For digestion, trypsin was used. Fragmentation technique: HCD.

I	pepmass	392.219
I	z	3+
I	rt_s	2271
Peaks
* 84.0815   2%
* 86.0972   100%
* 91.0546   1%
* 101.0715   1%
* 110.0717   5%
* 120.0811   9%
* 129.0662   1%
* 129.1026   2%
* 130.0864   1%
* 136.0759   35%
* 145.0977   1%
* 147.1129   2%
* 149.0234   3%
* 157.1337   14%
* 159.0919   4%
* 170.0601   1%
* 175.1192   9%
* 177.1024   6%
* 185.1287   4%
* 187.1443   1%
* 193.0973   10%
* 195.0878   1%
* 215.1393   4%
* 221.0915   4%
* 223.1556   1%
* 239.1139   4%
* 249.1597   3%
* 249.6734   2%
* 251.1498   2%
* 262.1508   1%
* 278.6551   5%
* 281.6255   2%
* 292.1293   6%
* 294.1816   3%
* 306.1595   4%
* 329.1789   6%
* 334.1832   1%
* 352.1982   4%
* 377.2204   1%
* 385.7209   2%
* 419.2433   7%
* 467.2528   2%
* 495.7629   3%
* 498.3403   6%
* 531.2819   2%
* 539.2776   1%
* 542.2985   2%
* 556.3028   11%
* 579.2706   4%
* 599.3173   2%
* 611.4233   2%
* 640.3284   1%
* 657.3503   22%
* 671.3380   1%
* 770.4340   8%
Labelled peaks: 175.1192: y1 +R, 306.1595: y2 +M, 419.2433: y3 +L, 556.3028: y4 +H, 278.6551: y4++, 657.3503: y5 +T, 329.1789: y5++, 770.4340: y6 +I, 385.7209: y6++, 467.2528: y7++ +Y, 495.7629: y8++ +G, 531.2819: y9++ +A, 185.1287: b2 +IA, 539.2776: y4-NH3, 640.3284: y5-NH3, 157.1337: a2, 101.0715: int. AG-CO, 129.0662: int. AG, 187.1443: int. IT-CO, 193.0973: int. GY-CO, 215.1393: int. IT, 221.0915: int. GY, 223.1556: int. HL-CO, 239.1139: int. TH, 251.1498: int. HL, 292.1293: int. AGY, 352.1982: int. ITH, 86.0972: immonium L/I, 110.0717: immonium H, 136.0759: immonium Y
Candidate peptides:
1. IAGYITHLMR	very high
Formula: C53H87N15O13S
Backbone bonds with an ion: 9 of 9
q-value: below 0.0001
Measured neutral mass: 1173.635 Da
Order not shown by the fragments: none